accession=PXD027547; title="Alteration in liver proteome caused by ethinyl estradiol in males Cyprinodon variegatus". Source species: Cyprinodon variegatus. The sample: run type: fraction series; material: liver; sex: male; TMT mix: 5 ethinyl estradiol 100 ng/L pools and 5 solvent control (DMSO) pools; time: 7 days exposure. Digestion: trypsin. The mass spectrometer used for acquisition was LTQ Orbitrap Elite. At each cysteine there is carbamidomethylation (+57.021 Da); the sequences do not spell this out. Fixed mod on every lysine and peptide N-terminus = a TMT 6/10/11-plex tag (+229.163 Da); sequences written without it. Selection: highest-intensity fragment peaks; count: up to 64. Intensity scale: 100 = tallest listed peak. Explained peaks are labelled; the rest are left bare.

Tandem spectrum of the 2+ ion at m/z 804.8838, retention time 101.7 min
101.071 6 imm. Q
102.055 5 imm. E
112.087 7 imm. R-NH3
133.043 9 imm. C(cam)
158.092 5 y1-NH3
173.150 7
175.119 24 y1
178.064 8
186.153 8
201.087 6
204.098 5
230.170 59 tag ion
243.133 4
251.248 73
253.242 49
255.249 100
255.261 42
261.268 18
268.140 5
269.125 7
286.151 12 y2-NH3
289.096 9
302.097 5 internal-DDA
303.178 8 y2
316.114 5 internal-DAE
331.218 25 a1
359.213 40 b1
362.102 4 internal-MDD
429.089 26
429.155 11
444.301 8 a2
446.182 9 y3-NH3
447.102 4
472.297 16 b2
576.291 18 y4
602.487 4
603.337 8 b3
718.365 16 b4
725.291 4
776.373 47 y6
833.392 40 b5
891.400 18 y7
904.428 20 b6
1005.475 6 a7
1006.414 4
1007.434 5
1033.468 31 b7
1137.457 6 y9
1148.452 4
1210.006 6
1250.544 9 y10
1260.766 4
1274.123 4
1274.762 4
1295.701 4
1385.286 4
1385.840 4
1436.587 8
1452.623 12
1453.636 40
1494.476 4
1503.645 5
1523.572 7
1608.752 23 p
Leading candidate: ELMDDAELCQR
Conf.: high
Modifications: only the fixed ones; Error: +2.7 ppm; Backbone bonds with an ion: 9 of 10; Measured neutral mass: 1607.753 Da; Order not fixed by the main ion series: L8-C9